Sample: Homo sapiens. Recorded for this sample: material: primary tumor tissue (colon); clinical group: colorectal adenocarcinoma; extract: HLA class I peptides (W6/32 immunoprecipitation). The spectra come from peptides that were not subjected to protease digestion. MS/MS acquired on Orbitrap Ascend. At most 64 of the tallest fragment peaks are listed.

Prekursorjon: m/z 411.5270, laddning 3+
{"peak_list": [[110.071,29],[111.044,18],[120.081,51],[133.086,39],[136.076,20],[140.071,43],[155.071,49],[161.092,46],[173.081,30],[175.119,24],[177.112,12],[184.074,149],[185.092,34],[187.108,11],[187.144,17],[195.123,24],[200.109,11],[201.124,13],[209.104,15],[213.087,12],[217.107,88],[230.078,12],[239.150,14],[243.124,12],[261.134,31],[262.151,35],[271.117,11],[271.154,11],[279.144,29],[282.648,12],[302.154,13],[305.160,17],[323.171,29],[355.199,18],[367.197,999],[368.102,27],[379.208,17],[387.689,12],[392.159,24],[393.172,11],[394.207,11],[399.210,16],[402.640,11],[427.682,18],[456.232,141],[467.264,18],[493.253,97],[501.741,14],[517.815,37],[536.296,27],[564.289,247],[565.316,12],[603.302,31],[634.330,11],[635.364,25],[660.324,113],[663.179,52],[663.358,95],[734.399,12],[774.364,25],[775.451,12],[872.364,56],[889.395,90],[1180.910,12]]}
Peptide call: ETIDNGFGHSR
Probability correct: 0.99
Next best: none close
PTMs: none
Formula: C51H77N17O19
Measured neutral mass: 1231.559 Da
Order not shown by the fragments: E1-T2
Identified fragments:
mz,ion
175.12,y1 +R
262.15,y2 +S
399.21,y3 +H
200.11,y3^2+
456.23,y4 +G
603.30,y5 +F
302.15,y5^2+
660.32,y6 +G
774.36,y7 +N
387.69,y7^2+
889.40,y8 +D
501.74,y9^2+ +I
872.36,y8-NH3
213.09,b2-H2O
110.07,imm H
120.08,imm F
Likely interfering peptide: HAGLNAVAA (2+, m/z 412.23): y2 161.09, b2 209.10, b4 379.21, b5 493.25, b6 564.29, b7 663.36, b8 734.40